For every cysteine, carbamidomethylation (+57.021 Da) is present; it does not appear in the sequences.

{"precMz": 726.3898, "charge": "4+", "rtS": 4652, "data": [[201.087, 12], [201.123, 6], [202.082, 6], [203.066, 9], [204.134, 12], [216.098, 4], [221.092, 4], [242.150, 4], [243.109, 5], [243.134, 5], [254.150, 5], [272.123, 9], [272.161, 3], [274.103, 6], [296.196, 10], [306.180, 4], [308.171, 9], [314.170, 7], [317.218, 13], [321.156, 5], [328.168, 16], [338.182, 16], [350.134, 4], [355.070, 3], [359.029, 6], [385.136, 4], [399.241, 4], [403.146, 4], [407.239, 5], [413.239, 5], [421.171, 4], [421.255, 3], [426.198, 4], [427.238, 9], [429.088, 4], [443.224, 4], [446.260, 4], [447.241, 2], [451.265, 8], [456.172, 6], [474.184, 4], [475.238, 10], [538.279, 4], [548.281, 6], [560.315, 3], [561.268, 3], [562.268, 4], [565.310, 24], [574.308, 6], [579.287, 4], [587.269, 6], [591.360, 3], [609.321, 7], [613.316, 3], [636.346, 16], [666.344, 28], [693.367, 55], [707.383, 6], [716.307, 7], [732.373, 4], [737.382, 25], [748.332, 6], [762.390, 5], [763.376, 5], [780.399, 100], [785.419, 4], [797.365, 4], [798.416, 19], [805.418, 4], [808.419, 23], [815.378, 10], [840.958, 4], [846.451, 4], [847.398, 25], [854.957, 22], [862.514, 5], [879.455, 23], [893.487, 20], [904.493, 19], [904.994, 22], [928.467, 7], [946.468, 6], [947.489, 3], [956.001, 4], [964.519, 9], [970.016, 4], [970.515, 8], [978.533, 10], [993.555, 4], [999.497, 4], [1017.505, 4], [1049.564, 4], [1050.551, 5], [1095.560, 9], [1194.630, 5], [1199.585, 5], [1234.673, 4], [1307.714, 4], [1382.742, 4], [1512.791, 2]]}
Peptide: VPVMFSADVATGLIGHLVMAISGANLYR 0.99
Modified residues: none
Elemental formula: C131H212N34O36S2
Intensity explained: 60%
Cleavages seen: 18 of 27
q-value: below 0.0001
Precursor neutral mass: 2901.530 Da
Order not fixed by the main ion series: V1-V3, S6-A7, T11-H16, Y27-R28
Ions assigned: 780.399: y(7) | 693.367: y(6) | 847.398: b(8) | 565.310: y(4) | 904.994: b(18)^2 isotope | 854.957: b(17)^2 | 893.487: y(8) | 798.416: b(16)^2 | 904.493: b(18)^2 | 328.168: internal PVM | 636.346: y(5) | 338.182: y(2) | 296.196: b(3) | 475.238: internal PVMF | 308.171: internal IGH | 964.519: y(9) | 1095.560: y(10) | 427.238: b(4) | 970.515: y(19)-NH3^2 | 451.265: y(3) | 928.467: b(9)-H2O | 548.281: y(10)^2 | 574.308: b(5) | 946.468: b(9) | 274.103: internal SAD | 201.123: internal IS | 254.150: internal VAT-H2O | 321.156: y(2)-NH3 | 763.376: y(7)-NH3 | 762.390: y(7)-H2O | 1194.630: y(11) | 407.239: internal GHLV | 243.109: internal GAN | 421.171: internal FSAD | 399.241: a(4) | 999.497: b(10)-H2O | 970.016: b(19)^2 | 1307.714: y(12) | 562.268: internal PVMFS | 1017.505: b(10) | 732.373: b(7) | 216.098: internal SGA | 421.255: internal LIGH | 947.489: y(9)-NH3 | 272.161: internal VAT | 447.241: y(8)^2

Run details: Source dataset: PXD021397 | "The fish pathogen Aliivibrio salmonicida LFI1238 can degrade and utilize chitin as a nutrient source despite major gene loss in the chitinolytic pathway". The biological source of the sample is Aliivibrio salmonicida LFI1238. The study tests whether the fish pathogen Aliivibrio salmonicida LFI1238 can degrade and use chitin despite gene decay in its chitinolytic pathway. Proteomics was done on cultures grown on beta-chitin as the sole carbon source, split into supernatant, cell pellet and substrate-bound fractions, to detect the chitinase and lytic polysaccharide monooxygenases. Sample conditions: strain: LFI1238; medium: minimal medium with 1% beta-chitin as sole carbon source; time: mid-exponential phase. Digestion protease: trypsin. Spectra were recorded on Q Exactive using HCD fragmentation.